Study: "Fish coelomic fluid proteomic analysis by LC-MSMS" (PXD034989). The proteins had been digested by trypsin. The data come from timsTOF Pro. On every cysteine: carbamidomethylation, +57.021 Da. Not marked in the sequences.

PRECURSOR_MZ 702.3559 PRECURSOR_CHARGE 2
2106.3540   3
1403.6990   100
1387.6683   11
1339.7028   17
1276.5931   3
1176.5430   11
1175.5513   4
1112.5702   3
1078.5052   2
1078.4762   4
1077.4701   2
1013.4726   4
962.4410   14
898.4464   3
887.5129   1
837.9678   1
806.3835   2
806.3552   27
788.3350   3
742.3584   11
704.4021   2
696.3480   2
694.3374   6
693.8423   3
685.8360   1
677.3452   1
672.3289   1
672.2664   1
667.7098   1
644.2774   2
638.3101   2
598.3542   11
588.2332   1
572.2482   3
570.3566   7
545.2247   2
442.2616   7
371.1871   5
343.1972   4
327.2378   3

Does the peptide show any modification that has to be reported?
Yes, it is modified: oxidation on M10.

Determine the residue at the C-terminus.
Residue: arginine (R).

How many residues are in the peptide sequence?
Residue count: 12.

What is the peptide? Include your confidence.
#1 KVVDGVPHYM[+15.9949]SR, probability 99%

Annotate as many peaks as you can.
b3 = 327.2378; b4 = 442.2616; a6 = 570.3566; y4 = 572.2482; b6 = 598.3542; y11(2+) = 638.3101; precursor-17(2+) = 693.8423; y6-64 = 742.3584; y6 = 806.3552; y8-64 = 898.4464; y8 = 962.4410; y9-64 = 1013.4726; y9 = 1077.4701; y10 = 1176.5430; precursor = 1403.6990

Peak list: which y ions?
y4, y6, y8, y9, y10 and y11.

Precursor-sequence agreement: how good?
Error -3.9 ppm vs. calculated m/z 702.3586.

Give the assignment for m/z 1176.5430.
At m/z 1176.5430 the ion is y10, which denotes the last 10 residues (VDGVPHYMSR), charge 1+.